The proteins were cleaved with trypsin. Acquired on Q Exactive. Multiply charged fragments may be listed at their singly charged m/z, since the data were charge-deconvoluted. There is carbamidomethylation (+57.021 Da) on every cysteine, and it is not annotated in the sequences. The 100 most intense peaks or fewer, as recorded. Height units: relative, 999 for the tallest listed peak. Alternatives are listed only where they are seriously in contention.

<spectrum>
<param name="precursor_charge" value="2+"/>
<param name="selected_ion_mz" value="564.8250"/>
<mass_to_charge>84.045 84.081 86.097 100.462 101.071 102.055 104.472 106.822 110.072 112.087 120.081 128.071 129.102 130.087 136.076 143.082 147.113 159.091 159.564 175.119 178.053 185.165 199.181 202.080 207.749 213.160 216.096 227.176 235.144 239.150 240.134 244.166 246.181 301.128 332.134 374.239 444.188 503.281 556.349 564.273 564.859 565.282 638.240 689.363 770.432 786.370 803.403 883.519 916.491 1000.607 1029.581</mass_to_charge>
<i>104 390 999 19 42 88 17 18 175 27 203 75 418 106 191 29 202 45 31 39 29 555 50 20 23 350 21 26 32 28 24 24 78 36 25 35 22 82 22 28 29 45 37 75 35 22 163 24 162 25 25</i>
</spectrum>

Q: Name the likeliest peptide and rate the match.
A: VLLNWEQVK
Probability: 0.99

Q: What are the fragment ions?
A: E-H2O immonium = 84.045; K-NH3 immonium = 84.081; L/I immonium = 86.097; Q immonium = 101.071; E immonium = 102.055; y1-H2O = 129.102; y1-NH3 = 130.087; y1 = 147.113; W immonium = 159.091; a2 = 185.165; LL-CO internal = 199.181; b2 = 213.160; LL internal = 227.176; y2 = 246.181; NW internal = 301.128; y3 = 374.239; WEQ internal = 444.188; y4 = 503.281; y5 = 689.363; y6-NH3 = 786.370; y6 = 803.403; y7 = 916.491; y8 = 1029.581